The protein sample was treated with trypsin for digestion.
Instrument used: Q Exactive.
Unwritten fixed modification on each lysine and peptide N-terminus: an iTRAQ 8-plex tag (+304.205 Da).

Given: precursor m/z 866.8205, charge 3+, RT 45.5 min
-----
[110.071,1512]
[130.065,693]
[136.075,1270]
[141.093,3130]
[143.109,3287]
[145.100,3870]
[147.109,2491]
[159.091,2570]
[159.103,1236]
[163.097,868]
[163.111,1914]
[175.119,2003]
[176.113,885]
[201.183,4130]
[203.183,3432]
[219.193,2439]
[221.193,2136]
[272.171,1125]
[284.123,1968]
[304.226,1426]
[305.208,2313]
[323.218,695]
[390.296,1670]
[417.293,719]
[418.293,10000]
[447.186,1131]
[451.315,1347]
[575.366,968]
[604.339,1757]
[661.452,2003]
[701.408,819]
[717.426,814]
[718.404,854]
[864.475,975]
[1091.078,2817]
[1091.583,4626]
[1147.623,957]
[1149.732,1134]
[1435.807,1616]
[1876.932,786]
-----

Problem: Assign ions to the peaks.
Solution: 175.12: y(1); 604.34: y(5); 717.43: y(6); 1149.73: y(7); 575.37: y(7)++; 1435.81: y(10); 718.40: y(10)++; 1091.08: y(16)++; 418.29: b(1); 701.41: b(4); 864.48: b(5); 390.30: a(1); 284.12: PGE internal; 447.19: PGEY internal; 136.08: imm. Y; 159.09: imm. W; 1091.58: y(16)++ iso1

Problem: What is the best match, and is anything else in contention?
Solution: LPGEYWLGNDKISQLTR
Match confidence: 0.99

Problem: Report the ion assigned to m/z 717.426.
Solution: That peak, m/z 717.426, is y(6): the last 6 residues (ISQLTR), charge 1+.